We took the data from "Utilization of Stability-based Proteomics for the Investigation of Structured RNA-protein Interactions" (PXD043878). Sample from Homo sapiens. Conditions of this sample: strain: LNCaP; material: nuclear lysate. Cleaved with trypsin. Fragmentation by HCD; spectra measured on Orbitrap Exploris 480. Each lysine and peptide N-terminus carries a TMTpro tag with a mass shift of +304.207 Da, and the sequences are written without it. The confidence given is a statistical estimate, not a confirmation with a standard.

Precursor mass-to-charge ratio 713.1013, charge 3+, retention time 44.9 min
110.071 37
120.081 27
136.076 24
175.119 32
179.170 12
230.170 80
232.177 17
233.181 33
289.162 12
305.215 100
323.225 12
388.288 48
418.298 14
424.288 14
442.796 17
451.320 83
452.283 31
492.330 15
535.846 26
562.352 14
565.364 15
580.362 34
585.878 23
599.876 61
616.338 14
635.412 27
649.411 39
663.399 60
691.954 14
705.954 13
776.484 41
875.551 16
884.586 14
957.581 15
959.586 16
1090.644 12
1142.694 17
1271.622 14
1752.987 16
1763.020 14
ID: FKVSQVIM(ox)EK
Posterior probability: 99%
Modifications: oxidation on M8 | Chemical formula: C79[13C]21H168N16[15N]6O25S | Monoisotopic mass: 2136.2798 Da | Explained intensity: 55% | Bonds covered: 9 of 9 | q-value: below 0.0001 | From protein: PC4 and SFRS1-interacting protein (PSIP1, O75475) | Protein positions: 406-415 | Observed mass: 2136.282 Da | Stretches of unproven order: none
Peak identities: 120.081 = immonium F; 305.215 = tag ion; 424.288 = a1; 442.796 = b2++; 451.320 = y1; 452.283 = b1; 492.330 = b3++; 535.846 = b4++; 562.352 = y2-H2O; 580.362 = y2; 599.876 = b5++; 649.411 = b6++; 663.399 = y3-CH4SO; 705.954 = b7++; 776.484 = y4-CH4SO; 875.551 = y5-CH4SO; 884.586 = b2; 1090.644 = y7-CH4SO